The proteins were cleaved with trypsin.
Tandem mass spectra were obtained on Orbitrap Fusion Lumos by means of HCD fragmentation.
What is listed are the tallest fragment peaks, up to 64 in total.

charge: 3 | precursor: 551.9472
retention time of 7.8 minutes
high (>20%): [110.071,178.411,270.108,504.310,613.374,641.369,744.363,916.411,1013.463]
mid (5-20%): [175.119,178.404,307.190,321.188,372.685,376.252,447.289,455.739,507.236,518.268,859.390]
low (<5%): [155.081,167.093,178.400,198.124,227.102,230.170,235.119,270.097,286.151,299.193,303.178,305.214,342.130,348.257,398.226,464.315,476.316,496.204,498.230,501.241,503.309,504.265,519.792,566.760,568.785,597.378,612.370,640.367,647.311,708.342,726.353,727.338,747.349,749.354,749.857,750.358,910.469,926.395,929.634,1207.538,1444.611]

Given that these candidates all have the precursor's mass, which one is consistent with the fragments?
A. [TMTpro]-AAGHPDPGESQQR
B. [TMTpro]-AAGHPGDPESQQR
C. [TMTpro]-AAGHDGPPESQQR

Select B ([TMTpro]-AAGHPGDPESQQR). Per candidate, the matched b and y ions number 15 for A, 21 for B and 18 for C.

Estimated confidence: 0.99
Fragment matches:
- H immonium, 110.07
- internal PG, 155.08
- y1, 175.12
- internal PE, 227.10
- internal HP, 235.12
- internal PGD, 270.11
- y2-NH3, 286.15
- y2, 303.18
- intact tag, 305.21
- b4++, 321.19
- internal DPE, 342.13
- a1, 348.26
- y6++, 372.69
- b1, 376.25
- b6++, 398.23
- b2, 447.29
- b7++, 455.74
- a3, 476.32
- internal PGDPE, 496.20
- y9-H2O++, 498.23
- y4-NH3, 501.24
- b8++, 504.27
- b3, 504.31
- y9++, 507.24
- y4, 518.27
- y10-H2O++, 566.76
- b9++, 568.79
- a4, 613.37
- b4, 641.37
- y5, 647.31
- y6-H2O, 726.35
- y6-NH3, 727.34
- y6, 744.36
- y7, 859.39
- b7, 910.47
- y8, 916.41
- y9, 1013.46
- y11, 1207.54